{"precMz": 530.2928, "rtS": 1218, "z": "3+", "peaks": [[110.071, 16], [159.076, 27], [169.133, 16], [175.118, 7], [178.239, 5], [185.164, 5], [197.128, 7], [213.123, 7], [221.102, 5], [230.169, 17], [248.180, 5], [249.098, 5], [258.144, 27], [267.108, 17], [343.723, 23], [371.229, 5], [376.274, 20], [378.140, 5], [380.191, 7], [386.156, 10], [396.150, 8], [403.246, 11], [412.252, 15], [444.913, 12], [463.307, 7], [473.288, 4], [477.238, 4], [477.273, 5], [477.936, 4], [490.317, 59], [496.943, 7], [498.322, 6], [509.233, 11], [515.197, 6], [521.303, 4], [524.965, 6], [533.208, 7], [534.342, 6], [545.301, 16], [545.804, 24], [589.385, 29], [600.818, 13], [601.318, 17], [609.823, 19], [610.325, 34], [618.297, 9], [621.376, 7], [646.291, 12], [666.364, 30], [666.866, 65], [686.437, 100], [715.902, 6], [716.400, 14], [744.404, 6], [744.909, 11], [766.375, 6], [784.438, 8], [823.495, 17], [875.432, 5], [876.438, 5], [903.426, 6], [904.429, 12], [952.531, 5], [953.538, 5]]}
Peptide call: TGVIEHEHPVNK[+229.1629], 99%
Modifications: a TMT 6/10/11-plex tag on K12
Mass error: -0.4 ppm
Matched intensity: 65%
Bond coverage: 11 of 11
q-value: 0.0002
Source protein: PID domain-containing protein (DAB2, A0ABI8A4X8)
Location: 109-120
Peak identities:
110.071: imm. H
159.076: b2
169.133: int PV-CO
197.128: int PV
230.169: tag ion
249.098: int EH-H2O
258.144: b3
267.108: int EH
343.723: y4++
371.229: b4
376.274: y1
378.140: int EHE-H2O
380.191: int IEH
396.150: int EHE
412.252: y5++
473.288: y2-NH3
490.317: y2
509.233: int IEHE
533.208: int EHEH
545.301: y7++
589.385: y3
600.818: y8-H2O++
601.318: y8-H2O++ 13C
609.823: y8++
666.364: y9++
686.437: y4
715.902: y10++
744.404: y11++
766.375: b7
823.495: y5
875.432: a8
876.438: a8 13C
903.426: b8
952.531: y6
953.538: y6 13C

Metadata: The sample analysed here came from Felis catus. Sample details: material: kidney cortex. The protease here was trypsin. These spectra were measured on Orbitrap Fusion Lumos.